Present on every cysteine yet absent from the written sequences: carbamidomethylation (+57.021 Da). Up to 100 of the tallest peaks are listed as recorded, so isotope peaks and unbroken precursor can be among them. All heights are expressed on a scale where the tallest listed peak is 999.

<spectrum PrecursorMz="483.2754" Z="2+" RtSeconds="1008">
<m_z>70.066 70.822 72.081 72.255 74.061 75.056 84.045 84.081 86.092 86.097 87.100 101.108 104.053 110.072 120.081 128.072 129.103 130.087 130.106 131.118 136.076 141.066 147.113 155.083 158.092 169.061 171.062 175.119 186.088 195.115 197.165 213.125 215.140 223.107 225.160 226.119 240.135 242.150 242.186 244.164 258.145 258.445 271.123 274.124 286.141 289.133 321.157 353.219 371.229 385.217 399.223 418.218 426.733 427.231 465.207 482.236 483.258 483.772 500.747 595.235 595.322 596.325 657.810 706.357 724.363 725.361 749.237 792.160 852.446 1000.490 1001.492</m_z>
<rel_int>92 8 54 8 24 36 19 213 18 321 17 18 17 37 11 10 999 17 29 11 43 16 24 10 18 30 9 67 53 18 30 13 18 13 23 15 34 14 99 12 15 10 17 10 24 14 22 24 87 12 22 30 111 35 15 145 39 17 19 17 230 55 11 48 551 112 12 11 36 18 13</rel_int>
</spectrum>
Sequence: LKEIGSYR
Est. probability: 95%
Not ruled out: n/a
Elemental formula: C43H72N12O13 | Precursor mass error: +2.1 ppm | Explained intensity: 51% | Bonds covered: 4 of 7
Interpreted peaks: 175.119 y1, 595.322 y5, 724.363 y6, 426.733 y7^2, 242.186 b2, 371.229 b3, 158.092 y1-NH3, 321.157 y2-NH3, 465.207 y4-NH3, 706.357 y6-H2O, 418.218 y7-NH3^2, 225.160 b2-NH3, 353.219 b3-H2O, 240.135 internal-KE-H2O, 258.145 internal-KE, 84.045 Imm-E-H2O, 84.081 Imm-K-NH3, 86.097 Imm-L/I, 101.108 Imm-K, 136.076 Imm-Y, 87.100 Imm-L/I iso1, 427.231 y7^2 iso1, 596.325 y5 iso1, 725.361 y6 iso1

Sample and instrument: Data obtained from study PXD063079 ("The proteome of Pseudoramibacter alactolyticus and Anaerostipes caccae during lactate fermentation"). The study covers Anaerostipes caccae and Pseudoramibacter alactolyticus. Recorded for this sample: material: cells; time: mid-exponential phase. Proteolysis: trypsin. For these measurements the instrument was Q Exactive and fragmentation was done by HCD.